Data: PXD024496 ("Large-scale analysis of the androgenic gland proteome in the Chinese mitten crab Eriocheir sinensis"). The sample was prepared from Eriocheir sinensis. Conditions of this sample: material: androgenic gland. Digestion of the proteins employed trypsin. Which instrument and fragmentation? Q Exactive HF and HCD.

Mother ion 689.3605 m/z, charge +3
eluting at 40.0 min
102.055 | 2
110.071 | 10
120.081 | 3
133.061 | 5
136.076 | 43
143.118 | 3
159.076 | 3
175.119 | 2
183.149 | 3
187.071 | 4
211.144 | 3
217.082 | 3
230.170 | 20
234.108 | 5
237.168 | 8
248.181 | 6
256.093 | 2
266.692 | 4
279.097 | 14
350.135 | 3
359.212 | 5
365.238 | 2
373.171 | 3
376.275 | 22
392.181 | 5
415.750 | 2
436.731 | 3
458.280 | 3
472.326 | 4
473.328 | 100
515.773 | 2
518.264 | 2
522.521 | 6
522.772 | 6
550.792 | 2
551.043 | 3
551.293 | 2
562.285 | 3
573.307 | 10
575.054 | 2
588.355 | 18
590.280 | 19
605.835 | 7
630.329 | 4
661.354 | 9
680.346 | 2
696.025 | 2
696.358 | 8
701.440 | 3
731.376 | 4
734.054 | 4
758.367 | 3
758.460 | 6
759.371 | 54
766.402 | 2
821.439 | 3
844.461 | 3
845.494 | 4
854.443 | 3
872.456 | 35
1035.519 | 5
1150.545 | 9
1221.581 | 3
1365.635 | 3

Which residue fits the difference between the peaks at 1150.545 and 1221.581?
The match is alanine (A): gap 71.036, residue mass 71.037.

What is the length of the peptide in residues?
15 amino acid residues.

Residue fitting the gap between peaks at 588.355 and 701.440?
The difference is 113.085, which corresponds to leucine or isoleucine (L/I), residue mass 113.084.

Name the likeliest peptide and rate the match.
[TMT6plex]-EVDGEIYN[Deamidated]ASGIDPK[TMT6plex] (99%)

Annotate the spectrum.
473.33: y2
759.37: b5
136.08: Y immonium
872.46: b6
376.28: y1
230.17: tag ion
588.36: y3
279.10: int. YN[Deamidated]
573.31: b3
1150.55: b8
237.17: y2^2+
758.46: y5
1035.52: b7
392.18: int. IYN[Deamidated]
359.21: b1
630.33: b4
731.38: a5
187.07: int. GE
845.49: y6
1365.64: b11
458.28: b2
373.17: int. SGID
1221.58: b9
844.46: a6
159.08: int. AS
701.44: y4
350.14: int. YN[Deamidated]A
102.06: E immonium

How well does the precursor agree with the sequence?
Expected m/z 689.3613; deviation -1.2 ppm.

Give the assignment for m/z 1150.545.
The signal at m/z 1150.545 is annotated b8: the first 8 residues (EVDGEIYN), charge 1+.

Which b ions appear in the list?
b1, b2, b3, b4, b5, b6, b7, b8, b9 and b11.

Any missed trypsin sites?
It has none.